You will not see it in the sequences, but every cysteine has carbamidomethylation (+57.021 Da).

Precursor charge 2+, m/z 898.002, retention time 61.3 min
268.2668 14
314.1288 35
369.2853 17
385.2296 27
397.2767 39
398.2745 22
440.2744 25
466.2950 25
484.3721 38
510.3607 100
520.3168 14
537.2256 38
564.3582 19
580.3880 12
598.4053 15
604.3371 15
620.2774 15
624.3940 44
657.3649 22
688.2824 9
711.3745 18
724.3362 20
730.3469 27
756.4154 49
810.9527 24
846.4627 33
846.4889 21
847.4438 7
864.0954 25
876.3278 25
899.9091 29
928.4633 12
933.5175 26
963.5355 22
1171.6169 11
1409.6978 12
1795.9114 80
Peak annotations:
- y4, 520.3168
- y8, 846.4627
- y11, 1171.6169
- y14 2+, 756.4154
- b4, 397.2767
- b5, 510.3607
- a4, 369.2853
Proposed peptide: AIVIINPNNPTGALYPK (strong)
Mods: none; Monoisotopic mass: 1794.0040 Da; Matched intensity: 27%; Backbone bonds with an ion: 6 of 16; Order not shown by the fragments: A1-V3, P7-N9, P10-A13, L14-K17

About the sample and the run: The protease used was trypsin.